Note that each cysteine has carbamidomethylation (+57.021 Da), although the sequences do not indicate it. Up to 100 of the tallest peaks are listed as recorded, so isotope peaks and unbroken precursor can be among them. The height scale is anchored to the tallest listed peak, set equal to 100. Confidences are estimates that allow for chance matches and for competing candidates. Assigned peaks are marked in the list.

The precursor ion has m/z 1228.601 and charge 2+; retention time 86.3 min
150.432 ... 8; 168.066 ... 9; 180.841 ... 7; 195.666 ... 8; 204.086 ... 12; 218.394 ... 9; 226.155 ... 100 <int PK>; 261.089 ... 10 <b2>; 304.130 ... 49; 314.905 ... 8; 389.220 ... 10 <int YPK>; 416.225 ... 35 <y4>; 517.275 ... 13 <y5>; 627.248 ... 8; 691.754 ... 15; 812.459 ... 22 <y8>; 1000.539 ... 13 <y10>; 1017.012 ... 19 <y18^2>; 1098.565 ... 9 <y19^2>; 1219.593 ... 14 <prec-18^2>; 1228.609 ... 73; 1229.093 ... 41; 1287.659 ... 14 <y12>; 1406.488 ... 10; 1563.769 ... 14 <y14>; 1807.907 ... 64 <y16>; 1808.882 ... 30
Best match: EMYPKPFFETWTSPVVTPGSR (0.90)
Mods: none
Chemical formula: C115H166N26O32S
Calculated monoisotopic mass: 2455.1882 Da
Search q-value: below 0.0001
Protein match: Immunoglobulin superfamily member 1 (IGSF1, A0AAA9SNC4)
Position in protein: 816-836
Species: Bos taurus

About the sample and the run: Organism of origin: Bos taurus. Peptides were produced with trypsin as the protease. How were the spectra acquired? On Q Exactive HF, using HCD.